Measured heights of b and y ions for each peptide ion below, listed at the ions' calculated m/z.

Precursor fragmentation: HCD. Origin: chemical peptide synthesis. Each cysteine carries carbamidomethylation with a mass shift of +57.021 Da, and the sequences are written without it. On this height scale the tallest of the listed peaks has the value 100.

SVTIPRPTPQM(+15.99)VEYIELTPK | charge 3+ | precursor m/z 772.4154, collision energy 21
* 958.003 -> 100 y16 2+
* 1065.069 -> 66 y18 2+
* 187.108 -> 19 b2
* 288.155 -> 17 b3
* 401.239 -> 11 b4
* 992.530 -> 9 y8
* 1014.545 -> 9 y17 2+
* 612.824 -> 6 b11 2+
* 662.358 -> 6 b12 2+
* 732.376 -> 6 y12 2+
* 863.487 -> 6 y7
* 147.113 -> 4 y1
* 244.166 -> 4 y2
* 345.213 -> 4 y3
* 619.820 -> 4 y10 2+
* 852.494 -> 4 b8
* 1091.598 -> 4 y9
* 587.340 -> 2 y5
* 864.953 -> 2 b15 2+
* 929.474 -> 2 b16 2+

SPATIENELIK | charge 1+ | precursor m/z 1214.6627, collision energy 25
* 955.473 -> 100 b9
* 1068.557 -> 85 b10
* 842.389 -> 72 b8
* 616.366 -> 41 y5
* 745.409 -> 41 y6
* 1030.578 -> 23 y9
* 599.304 -> 22 b6
* 713.346 -> 20 b7
* 357.177 -> 17 b4
* 858.493 -> 14 y7
* 959.541 -> 13 y8
* 470.261 -> 12 b5
* 502.324 -> 11 y4
* 373.281 -> 5 y3

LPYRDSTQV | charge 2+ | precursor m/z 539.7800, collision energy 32
* 965.469 -> 100 y8
* 868.416 -> 64 y7
* 833.415 -> 55 b7
* 483.238 -> 54 y8 2+
* 961.474 -> 32 b8
* 118.086 -> 31 y1
* 211.144 -> 19 b2
* 417.211 -> 14 b7 2+
* 246.145 -> 13 y2
* 705.353 -> 13 y6
* 732.367 -> 13 b6
* 645.336 -> 10 b5
* 481.241 -> 9 b8 2+
* 530.309 -> 7 b4
* 366.687 -> 4 b6 2+
* 374.207 -> 2 b3

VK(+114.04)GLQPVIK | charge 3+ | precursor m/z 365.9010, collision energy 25
* 456.318 -> 100 y4
* 512.319 -> 37 b4
* 260.197 -> 33 y2
* 228.663 -> 26 y4 2+
* 147.113 -> 15 y1
* 342.214 -> 10 b2
* 359.265 -> 8 y3
* 754.482 -> 8 y7
* 640.378 -> 7 b5
* 256.663 -> 5 b4 2+
* 399.235 -> 5 b3
* 584.377 -> 4 y5
* 320.692 -> 3 b5 2+

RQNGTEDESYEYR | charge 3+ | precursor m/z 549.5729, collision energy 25
* 717.320 -> 100 y5
* 630.288 -> 74 y4
* 467.225 -> 50 y3
* 686.322 -> 46 b6
* 801.349 -> 40 b7
* 557.279 -> 34 b5
* 961.390 -> 32 y7
* 338.182 -> 28 y2
* 930.391 -> 23 b8
* 846.363 -> 22 y6
* 315.648 -> 14 y4 2+
* 456.231 -> 13 b4
* 1017.423 -> 12 b9
* 401.178 -> 11 b7 2+
* 465.699 -> 11 b8 2+
* 359.164 -> 10 y5 2+
* 509.215 -> 10 b9 2+
* 279.143 -> 8 b5 2+
* 399.210 -> 8 b3
* 1090.432 -> 8 y8
* 175.119 -> 6 y1
* 285.167 -> 6 b2
* 228.619 -> 3 b4 2+
* 343.664 -> 3 b6 2+
* 481.199 -> 3 y7 2+
* 423.685 -> 2 y6 2+

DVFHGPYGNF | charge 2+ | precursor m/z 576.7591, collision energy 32
* 166.086 -> 100 y1
* 556.251 -> 61 b5
* 873.389 -> 54 b8
* 987.432 -> 54 b9
* 499.230 -> 45 b4
* 816.367 -> 45 b7
* 215.103 -> 17 b2
* 280.129 -> 13 y2
* 938.416 -> 12 y8
* 653.304 -> 9 b6
* 654.288 -> 7 y6
* 408.687 -> 4 b7 2+
* 437.198 -> 4 b8 2+
* 362.171 -> 3 b3
* 791.347 -> 3 y7

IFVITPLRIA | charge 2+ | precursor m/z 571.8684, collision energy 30
* 261.160 -> 100 b2
* 783.509 -> 81 y7
* 882.577 -> 81 y8
* 670.425 -> 78 y6
* 569.377 -> 61 y5
* 360.228 -> 44 b3
* 784.497 -> 27 b7
* 1029.646 -> 11 y9
* 285.192 -> 5 y5 2+
* 335.716 -> 5 y6 2+
* 473.312 -> 3 b4
* 574.360 -> 3 b5
* 203.139 -> 2 y2
* 359.240 -> 2 y3
* 472.324 -> 1 y4
* 940.598 -> 1 b8

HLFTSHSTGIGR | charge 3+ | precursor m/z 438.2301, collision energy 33
* 590.326 -> 100 y6
* 251.150 -> 71 b2
* 503.294 -> 57 y5
* 402.246 -> 36 y4
* 364.196 -> 24 y7 2+
* 175.119 -> 19 y1
* 531.770 -> 19 y10 2+
* 586.298 -> 17 b5
* 362.182 -> 14 b6 2+
* 407.712 -> 12 y8 2+
* 458.236 -> 12 y9 2+
* 727.385 -> 12 y7
* 814.417 -> 12 y8
* 252.150 -> 10 y5 2+
* 398.219 -> 10 b3
* 232.140 -> 7 y2
* 405.698 -> 7 b7 2+
* 588.312 -> 7 y11 2+
* 915.464 -> 7 y9
* 345.224 -> 5 y3
* 499.266 -> 5 b4

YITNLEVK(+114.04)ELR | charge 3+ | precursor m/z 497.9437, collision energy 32
* 887.495 -> 100 y6
* 758.452 -> 98 y5
* 659.383 -> 93 y4
* 1000.579 -> 62 y7
* 417.246 -> 49 y3
* 288.203 -> 37 y2
* 277.155 -> 28 b2
* 175.119 -> 21 y1
* 608.338 -> 16 y9 2+
* 379.730 -> 14 y5 2+
* 500.793 -> 14 y7 2+
* 1114.621 -> 13 y8
* 330.195 -> 10 y4 2+
* 492.245 -> 10 b4
* 605.329 -> 9 b5
* 557.814 -> 5 y8 2+
* 1215.669 -> 4 y9
* 664.880 -> 3 y10 2+
* 734.372 -> 2 b6

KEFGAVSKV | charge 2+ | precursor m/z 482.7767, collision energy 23
* 836.451 -> 100 y8
* 719.372 -> 83 b7
* 707.409 -> 73 y7
* 632.340 -> 67 b6
* 847.467 -> 28 b8
* 333.213 -> 25 y3
* 246.181 -> 22 y2
* 424.237 -> 20 b8 2+
* 118.086 -> 17 y1
* 560.340 -> 15 y6
* 432.282 -> 13 y4
* 533.272 -> 13 b5
* 258.145 -> 10 b2
* 405.213 -> 10 b3

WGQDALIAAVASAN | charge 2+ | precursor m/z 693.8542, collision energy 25
* 204.098 -> 100 y2
* 855.436 -> 77 b8
* 532.273 -> 76 y6
* 1025.542 -> 45 b10
* 784.399 -> 40 b7
* 362.167 -> 39 y4
* 603.310 -> 26 y7
* 372.167 -> 19 b3
* 926.473 -> 18 b9
* 487.194 -> 16 b4
* 1015.542 -> 16 y11
* 1183.611 -> 8 b12